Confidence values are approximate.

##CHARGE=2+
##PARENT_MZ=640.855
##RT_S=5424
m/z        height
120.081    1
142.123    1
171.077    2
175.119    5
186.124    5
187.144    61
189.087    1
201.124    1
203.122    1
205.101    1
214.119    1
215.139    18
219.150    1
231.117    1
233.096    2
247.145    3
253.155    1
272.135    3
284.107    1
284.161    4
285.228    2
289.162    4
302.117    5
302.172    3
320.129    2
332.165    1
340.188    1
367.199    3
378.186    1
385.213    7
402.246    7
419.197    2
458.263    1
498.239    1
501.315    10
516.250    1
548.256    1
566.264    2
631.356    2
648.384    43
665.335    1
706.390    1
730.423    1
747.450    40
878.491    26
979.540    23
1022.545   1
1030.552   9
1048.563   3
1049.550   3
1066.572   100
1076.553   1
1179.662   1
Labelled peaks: {"y9": 1066.572, "a2": 187.144, "y5": 648.384, "y6": 747.450, "y7": 878.491, "y8": 979.540, "b2": 215.139, "y4": 501.315, "y3": 402.246, "y1": 175.119, "int(STM-18)": 302.117, "b3-18": 284.161, "y2": 289.162, "y2-17": 272.135, "y9-17": 1049.550, "int(VF)": 247.145, "y9-18": 1048.563, "b3": 302.172, "int(STM)": 320.129, "y5-17": 631.356, "int(STMV)": 419.197, "int(TM)": 233.096, "int(ST-18)": 171.077, "b5-18": 516.250, "int(MV-28)": 203.122, "int(MVF)": 378.186, "y6-17": 730.423, "Imm-F": 120.081, "int(ST)": 189.087, "y10": 1179.662, "int(MV)": 231.117, "int(LS)": 201.124, "int(TMV)": 332.165, "int(VF-28)": 219.150, "int(TM-28)": 205.101}
Candidate: TLSTMVFVLNR (0.99)
Calculated mass: 1279.6958 Da; Share of listed intensity explained: 90%; Backbone bonds with an ion: 10 of 10; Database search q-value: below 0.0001; Measured neutral mass: 1279.695 Da

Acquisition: Spermatostyles microdissected from seminal vesicles, sperm removed, solubilised in Laemmli buffer, separated by SDS-PAGE into 4 slices, in-gel trypsin digestion; nanoLC C18 90 min gradient on Orbitrap Fusion Lumos, data-dependent top-20 CID MS/MS. The sample: organism: Cuerna striata; material: spermatostyles (pooled from several males); extract: SDS-PAGE gel slice, in-gel tryptic digest; fraction: gel slice 2. The digestion used trypsin. Data acquired on Orbitrap Fusion Lumos.